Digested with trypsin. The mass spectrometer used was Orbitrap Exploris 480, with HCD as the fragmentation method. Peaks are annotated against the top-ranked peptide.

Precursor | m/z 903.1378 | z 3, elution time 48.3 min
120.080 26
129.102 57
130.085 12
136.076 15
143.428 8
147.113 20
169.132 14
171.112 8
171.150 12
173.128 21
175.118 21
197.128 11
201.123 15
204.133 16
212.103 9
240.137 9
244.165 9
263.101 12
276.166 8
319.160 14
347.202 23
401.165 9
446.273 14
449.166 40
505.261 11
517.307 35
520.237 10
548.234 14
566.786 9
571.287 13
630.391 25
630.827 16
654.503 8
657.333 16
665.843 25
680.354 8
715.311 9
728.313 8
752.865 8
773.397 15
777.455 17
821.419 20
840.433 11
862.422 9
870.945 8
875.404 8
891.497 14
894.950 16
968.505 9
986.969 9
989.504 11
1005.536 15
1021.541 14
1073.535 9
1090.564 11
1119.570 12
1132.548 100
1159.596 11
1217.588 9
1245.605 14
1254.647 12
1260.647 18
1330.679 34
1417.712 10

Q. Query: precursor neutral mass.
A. The expression (m/z − 1.00728) × 3 evaluates to 2706.392 Da.

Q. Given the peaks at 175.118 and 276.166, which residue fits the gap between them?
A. The observed gap, 101.048, agrees with the residue mass of threonine (T), 101.048.

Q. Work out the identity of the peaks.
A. 175.118 -> y1+, 276.166 -> y2+, 347.202 -> y3+, 446.273 -> y4+, 517.307 -> y5+, 630.391 -> y6+, 777.455 -> y7+, 891.497 -> y8+, 1005.536 -> y9+, 1330.679 -> y12+, 665.843 -> y12++, 1417.712 -> y13+, 201.123 -> b2+, 1021.541 -> b10+, 657.333 -> y12-NH3++, 680.354 -> b14-H2O++, 173.128 -> a2+, 120.080 -> immonium F

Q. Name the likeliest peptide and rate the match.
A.
1) VTPPGLHAFTPATSPNNNNFIAVATR (near certain, 99%)

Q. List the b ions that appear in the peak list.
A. b2 and b10.

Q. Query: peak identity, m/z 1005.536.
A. Ion y9+ is the peak at m/z 1005.536: the last 9 residues (NNFIAVATR), charge 1+.